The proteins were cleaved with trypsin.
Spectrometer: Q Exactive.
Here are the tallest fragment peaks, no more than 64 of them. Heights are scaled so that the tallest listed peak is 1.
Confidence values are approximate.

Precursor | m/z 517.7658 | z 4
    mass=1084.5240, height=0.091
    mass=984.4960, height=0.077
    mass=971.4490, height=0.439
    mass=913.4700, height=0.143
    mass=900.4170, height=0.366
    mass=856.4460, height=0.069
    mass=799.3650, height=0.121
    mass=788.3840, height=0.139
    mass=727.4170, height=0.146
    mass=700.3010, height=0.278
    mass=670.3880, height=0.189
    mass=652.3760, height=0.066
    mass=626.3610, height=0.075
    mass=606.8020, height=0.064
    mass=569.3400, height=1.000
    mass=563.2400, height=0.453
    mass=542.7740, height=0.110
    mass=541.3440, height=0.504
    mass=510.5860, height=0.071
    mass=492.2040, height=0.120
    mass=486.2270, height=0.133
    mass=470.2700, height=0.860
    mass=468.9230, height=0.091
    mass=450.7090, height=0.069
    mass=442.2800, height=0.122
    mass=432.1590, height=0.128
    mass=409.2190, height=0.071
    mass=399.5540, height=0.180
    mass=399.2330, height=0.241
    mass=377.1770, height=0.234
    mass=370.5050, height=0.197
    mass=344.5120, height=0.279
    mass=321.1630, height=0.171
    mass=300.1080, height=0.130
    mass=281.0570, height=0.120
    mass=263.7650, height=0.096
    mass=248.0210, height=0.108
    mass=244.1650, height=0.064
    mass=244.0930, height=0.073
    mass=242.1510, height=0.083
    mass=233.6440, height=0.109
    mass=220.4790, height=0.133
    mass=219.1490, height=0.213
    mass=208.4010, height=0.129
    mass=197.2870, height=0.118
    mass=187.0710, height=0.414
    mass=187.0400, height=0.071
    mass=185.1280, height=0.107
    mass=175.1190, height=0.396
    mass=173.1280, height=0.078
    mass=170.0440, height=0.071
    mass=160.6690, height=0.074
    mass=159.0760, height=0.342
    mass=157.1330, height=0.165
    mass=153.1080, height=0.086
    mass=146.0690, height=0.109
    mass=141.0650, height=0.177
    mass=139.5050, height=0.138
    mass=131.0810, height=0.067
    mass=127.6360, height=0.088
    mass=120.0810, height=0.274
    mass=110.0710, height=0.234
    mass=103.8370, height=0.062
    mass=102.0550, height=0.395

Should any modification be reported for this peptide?
Negative.

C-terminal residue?
Arginine, written R.

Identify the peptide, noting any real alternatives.
RIEAVTGEGAIATVHADSDR (confidence 99%)

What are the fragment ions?
102.0550 is immonium E | 110.0710 is immonium H | 131.0810 is int TG-CO | 141.0650 is int TG-H2O | 157.1330 is int AI-CO | 159.0760 is int TG | 175.1190 is y1 | 185.1280 is int AI | 187.0710 is int GE | 242.1510 is int GAI | 244.0930 is int GEG | 377.1770 is y3 | 399.2330 is b3 | 409.2190 is int ATVH | 450.7090 is y8++ | 470.2700 is b4 | 486.2270 is y9++ | 492.2040 is y4 | 541.3440 is a5 | 542.7740 is y10++ | 563.2400 is y5 | 569.3400 is b5 | 606.8020 is y12++ | 652.3760 is b6-H2O | 670.3880 is b6 | 700.3010 is y6 | 727.4170 is b7 | 799.3650 is y7 | 856.4460 is b8 | 900.4170 is y8 | 913.4700 is b9 | 971.4490 is y9 | 984.4960 is b10 | 1084.5240 is y10

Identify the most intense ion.
Identity of m/z 569.3400: b5 - the first 5 residues (RIEAV), charge 1+.

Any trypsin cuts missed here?
1 skipped, after R1.

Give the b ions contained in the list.
b3, b4, b5, b6, b7, b8, b9 and b10.